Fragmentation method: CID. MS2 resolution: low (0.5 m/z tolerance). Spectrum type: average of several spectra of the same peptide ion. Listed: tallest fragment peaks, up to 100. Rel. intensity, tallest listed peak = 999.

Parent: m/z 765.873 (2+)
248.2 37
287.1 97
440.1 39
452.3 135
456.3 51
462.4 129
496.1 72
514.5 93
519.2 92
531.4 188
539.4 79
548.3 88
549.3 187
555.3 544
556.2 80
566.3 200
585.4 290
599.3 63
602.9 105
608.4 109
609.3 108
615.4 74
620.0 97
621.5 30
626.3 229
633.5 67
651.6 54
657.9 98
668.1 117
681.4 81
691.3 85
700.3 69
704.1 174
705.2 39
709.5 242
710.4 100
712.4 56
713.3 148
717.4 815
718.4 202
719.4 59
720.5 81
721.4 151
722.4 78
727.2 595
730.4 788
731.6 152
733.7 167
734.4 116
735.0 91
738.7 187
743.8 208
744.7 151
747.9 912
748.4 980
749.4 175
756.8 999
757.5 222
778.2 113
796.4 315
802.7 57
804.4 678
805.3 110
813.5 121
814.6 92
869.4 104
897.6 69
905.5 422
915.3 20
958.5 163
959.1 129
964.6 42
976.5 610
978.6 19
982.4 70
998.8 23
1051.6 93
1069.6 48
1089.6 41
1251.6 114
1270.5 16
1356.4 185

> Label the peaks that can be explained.
462.4: y4
549.3: y5
717.4: y7
804.4: y8
905.5: y9
976.5: y10
1089.6: y11
555.3: b5
626.3: b6
727.2: b7
982.4: b10
1069.6: b11
700.3: y7-NH3
958.5: y10-H2O
796.4: b8-H2O
1251.6: b13-H2O
756.8: parent-H2O++
556.2: b5 isotope
718.4: y7 isotope
805.3: y8 isotope

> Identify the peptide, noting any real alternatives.
Q[Gln->pyro-Glu]ESNLATSPASTVSR (0.99)

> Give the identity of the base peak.
mz=756.8; ion=parent-H2O++; description=the whole peptide after loss of water

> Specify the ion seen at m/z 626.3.
m/z 626.3 is identified as b6, representing the first 6 residues (QESNLA), charge 1+.